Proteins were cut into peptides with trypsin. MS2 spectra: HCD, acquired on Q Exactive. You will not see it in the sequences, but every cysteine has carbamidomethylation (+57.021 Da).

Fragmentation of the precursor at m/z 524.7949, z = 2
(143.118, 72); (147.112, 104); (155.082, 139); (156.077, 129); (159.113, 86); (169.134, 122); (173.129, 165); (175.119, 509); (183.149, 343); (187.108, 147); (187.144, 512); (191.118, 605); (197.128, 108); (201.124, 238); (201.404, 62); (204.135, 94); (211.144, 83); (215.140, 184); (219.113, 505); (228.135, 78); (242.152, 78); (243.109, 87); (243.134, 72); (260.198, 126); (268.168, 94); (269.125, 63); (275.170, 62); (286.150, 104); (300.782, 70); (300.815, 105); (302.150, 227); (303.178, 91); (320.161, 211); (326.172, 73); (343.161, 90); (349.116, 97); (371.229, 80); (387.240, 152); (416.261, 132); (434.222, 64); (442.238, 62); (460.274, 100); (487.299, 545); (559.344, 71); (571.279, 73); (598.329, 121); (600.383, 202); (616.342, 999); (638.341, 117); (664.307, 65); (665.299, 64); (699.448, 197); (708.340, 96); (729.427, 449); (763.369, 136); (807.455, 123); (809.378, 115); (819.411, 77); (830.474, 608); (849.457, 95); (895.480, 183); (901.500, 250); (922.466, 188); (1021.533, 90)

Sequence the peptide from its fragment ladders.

With m/z 524.7949 and charge 2+, the precursor has a neutral mass of 1047.575 Da.

Reading from the C-terminal end, the y series starts at water plus a proton (19.018):
y1 175.119: +156.101 = R
y2 303.178: +128.059 = Q
y3 416.261: +113.083 = L/I
y4 487.299: +71.038 = A
y5 616.342: +129.043 = E
y6 729.427: +113.085 = L/I
y7 830.474: +101.047 = T
Whole peptide (MH+) minus the last y ion: 218.11 = a gap that could be A + F

The b-ion series, read from the N-terminus, with a start of 1.007 (one proton):
b2 219.113: +218.106 = a gap that could be A + F
b3 320.161: +101.048 = T

Reading, N- to C-terminus: (218.106 Da)TLEALQR (unresolved stretches are given as masses). L = Leu or Ile.

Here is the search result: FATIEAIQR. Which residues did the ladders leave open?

- FA: calculated 218.106, observed 218.106
Peptide mass: 1047.571 Da (calculated).

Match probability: 0.99
Identified fragments:
y1 175.12
internal TI-CO 187.14
a2 191.12
internal TI-H2O 197.13
internal TI 215.14
b2 219.11
internal IQ 242.15
internal IE 243.13
y2-NH3 286.15
b3-H2O 302.15
y2 303.18
b3 320.16
y3 416.26
y4 487.30
y5-H2O 598.33
y5 616.34
y6 729.43
y7 830.47